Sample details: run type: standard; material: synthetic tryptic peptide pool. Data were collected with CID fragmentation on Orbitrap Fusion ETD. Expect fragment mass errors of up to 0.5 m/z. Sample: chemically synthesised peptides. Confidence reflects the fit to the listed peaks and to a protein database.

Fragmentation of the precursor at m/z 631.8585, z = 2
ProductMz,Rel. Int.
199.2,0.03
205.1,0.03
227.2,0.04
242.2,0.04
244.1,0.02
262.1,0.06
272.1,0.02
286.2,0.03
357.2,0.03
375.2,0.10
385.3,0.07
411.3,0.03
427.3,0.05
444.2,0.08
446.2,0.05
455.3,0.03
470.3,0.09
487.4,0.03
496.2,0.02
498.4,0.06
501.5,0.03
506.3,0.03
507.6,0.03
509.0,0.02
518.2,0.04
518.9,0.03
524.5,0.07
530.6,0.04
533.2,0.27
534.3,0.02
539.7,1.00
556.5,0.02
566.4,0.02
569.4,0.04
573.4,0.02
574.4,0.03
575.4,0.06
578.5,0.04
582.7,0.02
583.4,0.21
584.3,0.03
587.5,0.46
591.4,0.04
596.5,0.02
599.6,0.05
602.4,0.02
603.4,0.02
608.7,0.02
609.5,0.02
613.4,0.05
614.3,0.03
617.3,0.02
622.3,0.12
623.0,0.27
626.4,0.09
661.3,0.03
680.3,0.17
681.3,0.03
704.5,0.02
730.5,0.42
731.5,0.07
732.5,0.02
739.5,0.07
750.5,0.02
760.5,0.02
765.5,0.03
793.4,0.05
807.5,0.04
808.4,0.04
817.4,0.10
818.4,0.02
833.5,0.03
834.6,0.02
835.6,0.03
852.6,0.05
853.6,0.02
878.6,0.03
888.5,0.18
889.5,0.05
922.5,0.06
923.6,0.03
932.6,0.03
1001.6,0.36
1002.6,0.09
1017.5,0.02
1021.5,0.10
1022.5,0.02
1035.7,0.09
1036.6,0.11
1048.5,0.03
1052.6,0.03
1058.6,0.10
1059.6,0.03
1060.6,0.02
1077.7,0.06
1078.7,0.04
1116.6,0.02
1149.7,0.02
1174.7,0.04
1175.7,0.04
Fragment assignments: b11++ (587.5) | b6 (730.5) | b9 (1001.6) | precursor-H2O++ (623.0) | y6 (533.2) | b5 (583.4) | b8 (888.5) | y7 (680.3) | y4 (375.2) | y10 (1021.5) | b10 (1058.6) | b7 (817.4) | b9 M+1 (1002.6) | b4 (470.3) | b6 M+1 (731.5) | y3 (262.1) | y8 (793.4) | y5 (446.2) | b8 M+1 (889.5) | b2 (242.2) | b5 M+1 (584.3) | y4-H2O (357.2) | y7 M+1 (681.3) | y2 (205.1) | b10 M+1 (1059.6) | y10 M+1 (1022.5) | y6 M+1 (534.3) | y11 (1149.7) | y3-H2O (244.1) | b7 M+1 (818.4)
Candidate peptides:
1. IKLDLFSALGDA (very strong)
Modified residues: none
Calculated mass: 1261.6918 Da
Error: +8.4 ppm
Matched intensity: 49%
Bond coverage: 10 of 11
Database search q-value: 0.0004
Precursor neutral mass: 1261.702 Da
Specificity: one end was not made by the enzyme
Order not shown by the fragments: L3-D4